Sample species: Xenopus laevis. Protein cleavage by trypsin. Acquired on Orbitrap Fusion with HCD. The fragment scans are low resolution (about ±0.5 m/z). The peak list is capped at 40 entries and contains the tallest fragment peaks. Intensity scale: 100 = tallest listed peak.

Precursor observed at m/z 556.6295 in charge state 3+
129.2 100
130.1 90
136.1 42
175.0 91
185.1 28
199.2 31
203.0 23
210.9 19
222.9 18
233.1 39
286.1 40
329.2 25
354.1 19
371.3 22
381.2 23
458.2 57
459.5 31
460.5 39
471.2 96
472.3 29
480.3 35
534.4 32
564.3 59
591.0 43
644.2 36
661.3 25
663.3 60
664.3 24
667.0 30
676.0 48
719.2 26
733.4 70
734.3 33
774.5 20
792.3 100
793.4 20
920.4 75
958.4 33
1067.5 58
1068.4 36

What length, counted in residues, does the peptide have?
Residue count: 15.

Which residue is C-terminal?
R (arginine).

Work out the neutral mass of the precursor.
From (m/z − 1.00728) × 3 we get 1666.867 Da.

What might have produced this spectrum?
TTDGILFKEGGNLFR, 99%

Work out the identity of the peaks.
175.0 → y1
185.1 → b2-H2O
203.0 → b2
460.5 → y8++
534.4 → y9++
591.0 → y10++
663.3 → y6
664.3 → y6 13C
676.0 → y12++
733.4 → y13++
792.3 → y7
793.4 → y7 13C
920.4 → y8
1067.5 → y9
1068.4 → y9 13C

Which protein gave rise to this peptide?
LOC100101274 protein (cgl.2.L, Q5U4L0), residues 178 to 192.

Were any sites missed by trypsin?
1; cleavage was missed after K8.

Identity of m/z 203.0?
That peak, m/z 203.0, is b2: the first 2 residues (TT), charge 1+.

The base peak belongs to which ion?
The m/z 792.3 peak is y7, meaning the last 7 residues (EGGNLFR), charge 1+.